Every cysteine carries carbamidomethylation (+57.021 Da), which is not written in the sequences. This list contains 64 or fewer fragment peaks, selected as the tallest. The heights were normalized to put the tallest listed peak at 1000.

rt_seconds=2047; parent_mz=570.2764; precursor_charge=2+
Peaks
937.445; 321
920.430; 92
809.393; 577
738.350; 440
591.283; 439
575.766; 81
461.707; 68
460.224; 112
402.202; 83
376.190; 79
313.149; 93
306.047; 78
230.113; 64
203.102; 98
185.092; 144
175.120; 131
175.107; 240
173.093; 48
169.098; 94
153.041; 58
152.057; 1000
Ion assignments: a2 175.107, y1 175.120, b2-H2O 185.092, b2 203.102, int. TQ 230.113, b3-H2O 313.149, y3 376.190, b4 402.202, y8-H2O²⁺ 460.224, y5 591.283, y6 738.350, y7 809.393, y8-NH3 920.430, y8 937.445
Proposed peptide: TTQAFSQSNR
Confidence in the match: almost certain
Not ruled out: none
Mods: none
Chemical formula: C46H74N16O18
Monoisotopic mass: 1138.5367 Da
Bonds covered: 6 of 9
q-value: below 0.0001
Precursor neutral mass: 1138.538 Da

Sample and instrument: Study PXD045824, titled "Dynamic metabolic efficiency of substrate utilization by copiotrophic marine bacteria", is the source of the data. The study covers Alteromonas macleodii and Ruegeria pomeroyi DSS-3. Digestion: trypsin. Tandem mass spectra were obtained on Orbitrap Fusion.